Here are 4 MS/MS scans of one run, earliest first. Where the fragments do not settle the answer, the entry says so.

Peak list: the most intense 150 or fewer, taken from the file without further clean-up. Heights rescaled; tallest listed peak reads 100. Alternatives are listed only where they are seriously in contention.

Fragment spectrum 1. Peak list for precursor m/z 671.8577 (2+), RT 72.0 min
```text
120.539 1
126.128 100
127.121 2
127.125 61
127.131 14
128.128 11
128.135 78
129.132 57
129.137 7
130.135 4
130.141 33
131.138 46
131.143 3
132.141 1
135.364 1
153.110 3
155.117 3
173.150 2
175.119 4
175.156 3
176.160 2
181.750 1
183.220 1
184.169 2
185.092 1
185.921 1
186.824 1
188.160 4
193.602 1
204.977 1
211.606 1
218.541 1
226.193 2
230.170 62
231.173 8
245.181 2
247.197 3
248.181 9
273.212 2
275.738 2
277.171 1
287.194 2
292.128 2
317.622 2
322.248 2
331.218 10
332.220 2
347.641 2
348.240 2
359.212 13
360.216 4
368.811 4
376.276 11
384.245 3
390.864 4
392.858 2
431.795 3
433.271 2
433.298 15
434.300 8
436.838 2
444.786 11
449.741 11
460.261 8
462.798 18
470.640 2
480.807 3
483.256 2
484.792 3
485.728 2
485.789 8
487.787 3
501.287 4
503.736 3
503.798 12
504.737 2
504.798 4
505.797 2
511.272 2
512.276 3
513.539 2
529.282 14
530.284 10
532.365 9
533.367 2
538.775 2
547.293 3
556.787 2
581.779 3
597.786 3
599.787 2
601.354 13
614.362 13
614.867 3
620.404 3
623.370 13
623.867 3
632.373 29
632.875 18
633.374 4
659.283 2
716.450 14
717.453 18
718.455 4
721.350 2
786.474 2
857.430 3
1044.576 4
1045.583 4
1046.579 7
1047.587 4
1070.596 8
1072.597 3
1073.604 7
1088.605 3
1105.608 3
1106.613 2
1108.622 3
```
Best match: (tmt)-ETS(ph)PSVGK(tmt) [highly likely, 95%]; else (tmt)-ETSPS(ph)VGK(tmt) [less likely, 5%]
The peaks do not settle the modification site.
Peak labels (best match): [(126.128, "reporter ion"), (127.121, "reporter ion"), (127.125, "reporter ion"), (127.131, "reporter ion"), (128.128, "reporter ion"), (128.135, "reporter ion"), (129.132, "reporter ion"), (129.137, "reporter ion"), (130.135, "reporter ion"), (130.141, "reporter ion"), (131.138, "reporter ion"), (131.143, "reporter ion"), (132.141, "reporter ion 13C"), (230.170, "whole tag"), (231.173, "whole tag 13C"), (331.218, "a1"), (332.220, "a1 13C"), (359.212, "b1"), (360.216, "b1 13C"), (376.276, "y1"), (433.298, "y2"), (434.300, "y2 13C"), (460.261, "b2"), (529.282, "b3-H3PO4"), (530.284, "b3-H3PO4 13C"), (532.365, "y3"), (533.367, "y3 13C"), (716.450, "y5")]

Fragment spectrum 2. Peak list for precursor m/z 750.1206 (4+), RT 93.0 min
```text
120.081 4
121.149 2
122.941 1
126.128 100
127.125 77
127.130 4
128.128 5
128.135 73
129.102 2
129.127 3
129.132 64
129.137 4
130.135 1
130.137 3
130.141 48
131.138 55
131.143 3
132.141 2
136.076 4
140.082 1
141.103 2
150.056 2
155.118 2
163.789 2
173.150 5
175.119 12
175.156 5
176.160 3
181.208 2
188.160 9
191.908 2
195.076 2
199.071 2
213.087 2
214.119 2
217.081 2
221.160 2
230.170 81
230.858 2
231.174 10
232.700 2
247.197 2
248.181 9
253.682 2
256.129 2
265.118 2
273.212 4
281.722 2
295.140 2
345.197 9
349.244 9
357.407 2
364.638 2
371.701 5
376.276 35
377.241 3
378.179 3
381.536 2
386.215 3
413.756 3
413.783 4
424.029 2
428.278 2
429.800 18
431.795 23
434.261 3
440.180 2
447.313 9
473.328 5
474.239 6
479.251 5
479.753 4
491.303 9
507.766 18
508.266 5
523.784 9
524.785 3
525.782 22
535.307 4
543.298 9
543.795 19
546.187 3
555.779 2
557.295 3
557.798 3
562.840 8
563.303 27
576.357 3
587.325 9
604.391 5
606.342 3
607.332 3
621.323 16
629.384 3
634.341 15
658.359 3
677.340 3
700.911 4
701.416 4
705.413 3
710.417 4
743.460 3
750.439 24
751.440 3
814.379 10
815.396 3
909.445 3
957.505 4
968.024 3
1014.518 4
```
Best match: (tmt)-RDVAGGGDGVQM(ox)ANPAGS(ph)TGGVNLDK(tmt) [about even, 45%]; else (tmt)-RDVAGGGDGVQM(ox)ANPAGST(ph)GGVNLDK(tmt) [about even, 40%]
The peaks do not settle the modification site.
Peak labels (best match): [(126.128, "reporter ion"), (127.125, "reporter ion"), (127.130, "reporter ion"), (128.128, "reporter ion"), (128.135, "reporter ion"), (129.127, "reporter ion"), (129.132, "reporter ion"), (129.137, "reporter ion"), (130.135, "reporter ion"), (130.137, "reporter ion"), (130.141, "reporter ion"), (131.138, "reporter ion"), (131.143, "reporter ion"), (132.141, "reporter ion 13C"), (230.170, "whole tag"), (231.174, "whole tag 13C"), (376.276, "y1"), (479.251, "b8++"), (479.753, "b8++ 13C"), (491.303, "y2"), (507.766, "b9++"), (508.266, "b9++ 13C"), (557.295, "b10++"), (557.798, "b10++ 13C"), (604.391, "y3"), (621.323, "b11++"), (710.417, "b5-H2O"), (957.505, "b8"), (1014.518, "b9")]

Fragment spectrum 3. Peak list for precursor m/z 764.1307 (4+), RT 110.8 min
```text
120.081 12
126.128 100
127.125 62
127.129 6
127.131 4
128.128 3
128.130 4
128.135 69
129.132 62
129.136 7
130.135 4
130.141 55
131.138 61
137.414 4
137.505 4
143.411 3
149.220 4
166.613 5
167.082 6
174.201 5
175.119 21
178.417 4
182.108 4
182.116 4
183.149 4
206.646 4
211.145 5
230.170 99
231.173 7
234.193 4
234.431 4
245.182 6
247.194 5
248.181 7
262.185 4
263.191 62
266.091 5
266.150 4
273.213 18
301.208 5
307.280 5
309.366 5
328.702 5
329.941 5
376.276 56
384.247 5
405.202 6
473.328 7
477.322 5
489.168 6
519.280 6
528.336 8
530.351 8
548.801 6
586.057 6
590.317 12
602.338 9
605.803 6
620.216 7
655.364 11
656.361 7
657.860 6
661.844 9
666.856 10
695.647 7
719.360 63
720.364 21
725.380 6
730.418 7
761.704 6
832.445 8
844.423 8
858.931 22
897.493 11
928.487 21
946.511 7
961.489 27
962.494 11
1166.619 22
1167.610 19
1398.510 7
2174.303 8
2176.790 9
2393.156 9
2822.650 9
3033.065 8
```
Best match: (tmt)-AM(ox)AAEIEVVDGPNDEGEM(ox)FTRPGK(tmt) [highly likely, 90%]
Peak labels: [(120.081, "imm(F)"), (126.128, "reporter ion"), (127.125, "reporter ion"), (127.129, "reporter ion"), (127.131, "reporter ion"), (128.128, "reporter ion"), (128.130, "reporter ion"), (128.135, "reporter ion"), (129.132, "reporter ion"), (129.136, "reporter ion"), (130.135, "reporter ion"), (130.141, "reporter ion"), (131.138, "reporter ion"), (230.170, "whole tag"), (231.173, "whole tag 13C"), (273.213, "a1"), (301.208, "b1"), (376.276, "y1"), (384.247, "b2-CH4SO"), (519.280, "b3"), (530.351, "y3"), (590.317, "b4"), (655.364, "b5-CH4SO"), (656.361, "b5-CH4SO 13C"), (719.360, "b5"), (720.364, "b5 13C"), (832.445, "b6"), (897.493, "b7-CH4SO"), (961.489, "b7"), (962.494, "b7 13C")]

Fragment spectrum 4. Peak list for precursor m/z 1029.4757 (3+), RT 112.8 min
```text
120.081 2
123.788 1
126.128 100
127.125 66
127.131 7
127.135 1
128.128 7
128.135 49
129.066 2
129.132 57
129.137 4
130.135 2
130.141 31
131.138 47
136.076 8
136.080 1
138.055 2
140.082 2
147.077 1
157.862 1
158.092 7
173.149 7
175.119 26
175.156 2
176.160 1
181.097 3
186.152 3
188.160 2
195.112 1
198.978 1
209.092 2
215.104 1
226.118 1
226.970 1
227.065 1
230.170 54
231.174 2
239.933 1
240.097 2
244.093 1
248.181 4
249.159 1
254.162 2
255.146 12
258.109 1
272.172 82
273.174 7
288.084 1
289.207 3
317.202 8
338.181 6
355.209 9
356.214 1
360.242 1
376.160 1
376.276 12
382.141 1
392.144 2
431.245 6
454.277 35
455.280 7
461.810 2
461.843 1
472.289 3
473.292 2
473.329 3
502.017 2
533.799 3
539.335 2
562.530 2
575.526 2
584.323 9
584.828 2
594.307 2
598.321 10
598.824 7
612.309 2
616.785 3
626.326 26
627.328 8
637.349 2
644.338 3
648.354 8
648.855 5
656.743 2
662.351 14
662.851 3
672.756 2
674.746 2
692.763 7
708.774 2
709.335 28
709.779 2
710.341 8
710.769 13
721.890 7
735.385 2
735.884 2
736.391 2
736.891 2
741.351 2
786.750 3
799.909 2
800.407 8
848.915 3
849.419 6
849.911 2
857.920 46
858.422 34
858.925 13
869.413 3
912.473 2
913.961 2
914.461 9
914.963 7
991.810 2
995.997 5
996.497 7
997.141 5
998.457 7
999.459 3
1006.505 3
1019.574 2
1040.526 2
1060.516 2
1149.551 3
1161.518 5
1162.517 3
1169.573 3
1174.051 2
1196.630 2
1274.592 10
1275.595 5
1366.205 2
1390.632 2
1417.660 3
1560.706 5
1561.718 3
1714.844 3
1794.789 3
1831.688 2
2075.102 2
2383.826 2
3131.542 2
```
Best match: (tmt)-SNYDK(tmt)EQFEDLYEQDGDVT(ph)PR [almost certain, 99%]
Peak labels: [(120.081, "imm(F)"), (126.128, "reporter ion"), (127.125, "reporter ion"), (127.131, "reporter ion"), (127.135, "reporter ion"), (128.128, "reporter ion"), (128.135, "reporter ion"), (129.132, "reporter ion"), (129.137, "reporter ion"), (130.135, "reporter ion"), (130.141, "reporter ion"), (131.138, "reporter ion"), (136.076, "imm(Y)"), (158.092, "y1-NH3"), (175.119, "y1"), (215.104, "DV internal"), (230.170, "whole tag"), (231.174, "whole tag 13C"), (240.097, "EQ-H2O internal"), (244.093, "QD internal"), (254.162, "y2-H2O"), (255.146, "y2-NH3"), (258.109, "EQ internal"), (272.172, "y2"), (273.174, "y2 13C"), (288.084, "DGD internal"), (289.207, "a1"), (317.202, "b1"), (355.209, "y3-H3PO4"), (356.214, "y3-H3PO4 13C"), (392.144, "FED internal"), (431.245, "b2"), (454.277, "y4-H3PO4"), (455.280, "y4-H3PO4 13C"), (473.292, "DK(tmt) internal"), (533.799, "b5++"), (594.307, "b3"), (598.321, "b6++"), (598.824, "b6++ 13C"), (626.326, "y6-H3PO4"), (627.328, "y6-H3PO4 13C"), (662.351, "b7++"), (662.851, "b7++ 13C"), (709.335, "b4"), (710.341, "b4 13C"), (735.884, "b8++"), (736.391, "b8++ 13C"), (736.891, "b8++ 13C2"), (741.351, "y7-H3PO4"), (800.407, "b9++"), (848.915, "b10-H2O++"), (857.920, "b10++"), (858.422, "b10++ 13C"), (858.925, "b10++ 13C2"), (869.413, "y8-H3PO4"), (914.461, "b11++"), (914.963, "b11++ 13C"), (995.997, "b12++"), (996.497, "b12++ 13C"), (998.457, "y9-H3PO4"), (999.459, "y9-H3PO4 13C"), (1060.516, "b13++"), (1161.518, "y10-H3PO4"), (1162.517, "y10-H3PO4 13C"), (1274.592, "y11-H3PO4"), (1275.595, "y11-H3PO4 13C"), (1714.844, "b10")]

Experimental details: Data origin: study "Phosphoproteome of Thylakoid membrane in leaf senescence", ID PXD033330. Origin (species): Arabidopsis thaliana. Thylakoid membrane proteins digested, TMT 6-plex labelled, mid-pH RPLC fractionated (24 concatenated fractions, 12 combined for Fe3+-NTA IMAC phosphopeptide enrichment); nanoLC (100 cm C18, 240 min gradient) Q Exactive HCD data-dependent acquisition. Sample details: material: leaf thylakoid membrane; extract: phosphopeptides (Fe3+-NTA IMAC enrichment); fraction: 03. The sample was digested using trypsin. Measured on Q Exactive.